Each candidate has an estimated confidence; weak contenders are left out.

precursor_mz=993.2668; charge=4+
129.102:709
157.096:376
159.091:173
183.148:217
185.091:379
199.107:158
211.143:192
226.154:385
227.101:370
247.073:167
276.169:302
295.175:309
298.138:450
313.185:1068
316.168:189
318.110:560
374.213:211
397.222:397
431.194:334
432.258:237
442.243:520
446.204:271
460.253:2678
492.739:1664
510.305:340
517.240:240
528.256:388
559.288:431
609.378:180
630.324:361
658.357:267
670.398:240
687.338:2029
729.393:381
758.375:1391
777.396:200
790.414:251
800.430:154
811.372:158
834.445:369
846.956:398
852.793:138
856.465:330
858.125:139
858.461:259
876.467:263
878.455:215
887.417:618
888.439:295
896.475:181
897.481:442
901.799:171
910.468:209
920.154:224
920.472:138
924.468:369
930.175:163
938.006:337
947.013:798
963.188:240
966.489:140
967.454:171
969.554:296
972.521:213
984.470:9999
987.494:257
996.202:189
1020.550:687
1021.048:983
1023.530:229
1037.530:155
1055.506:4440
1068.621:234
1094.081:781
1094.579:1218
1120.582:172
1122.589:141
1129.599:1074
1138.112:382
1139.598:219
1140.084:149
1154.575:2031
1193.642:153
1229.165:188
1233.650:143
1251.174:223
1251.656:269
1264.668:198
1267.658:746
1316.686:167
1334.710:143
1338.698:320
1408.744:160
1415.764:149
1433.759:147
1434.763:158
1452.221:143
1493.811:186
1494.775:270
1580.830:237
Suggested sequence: SPKFPIWIVGSETHLTVFFAKDMALVAPEAPSEQAR
How sure: confident
PTMs: none
Molecular formula: C184H281N45O51S
Error: -3.0 ppm
Share of listed intensity explained: 81%
Cleavages seen: 24 of 35
From protein: Ubiquitin carboxyl-terminal hydrolase MINDY-3 (MINDY3, Q9H8M7)
Protein positions: 274-309
Stretches of unproven order: S1-P2, P5-W7, G10-H14, P31-E33, Q34-R36
Peak assignments: 984.470 -> y9, 1055.506 -> y10, 460.253 -> b4, 1154.575 -> y11, 687.338 -> y6, 492.739 -> y9 2+, 758.375 -> y7, 1094.579 -> b19 2+ isotope, 1129.599 -> b20 2+, 313.185 -> b3, 1021.048 -> b18 2+ isotope, 947.013 -> b17 2+, 1094.081 -> b19 2+, 1267.658 -> y12, 1020.550 -> b18 2+, 887.417 -> y8, 318.110 -> internal-DMA, 442.243 -> b4-H2O, 298.138 -> internal-APE, 897.481 -> b16 2+, 846.956 -> b15 2+, 397.222 -> internal-PIW, 528.256 -> y10 2+, 226.154 -> internal-PK, 185.091 -> b2, 157.096 -> b3 2+, 227.101 -> internal-PE, 834.445 -> b22 3+, 510.305 -> internal-PIWI, 938.006 -> b17-H2O 2+, 431.194 -> internal-DMAL, 856.465 -> b7, 1338.698 -> y13, 295.175 -> b3-H2O, 276.169 -> internal-KF, 969.554 -> b8, 446.204 -> internal-AKDM, 790.414 -> b14 2+, 432.258 -> a4, 1068.621 -> b9, 183.148 -> internal-PI-CO, 972.521 -> b26 3+, 374.213 -> y3, 211.143 -> internal-PI, 316.168 -> internal-MAL, 996.202 -> b27 3+, 159.091 -> imm W, 967.454 -> y9-NH3, 901.799 -> b24 3+, 247.073 -> internal-DM, 1316.686 -> b23 2+, 1408.744 -> b25 2+, 199.107 -> internal-PE-CO, 1193.642 -> b21 2+

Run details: Biological source: Homo sapiens. The peptides come from proteins digested with trypsin. Fragment ions were generated by HCD.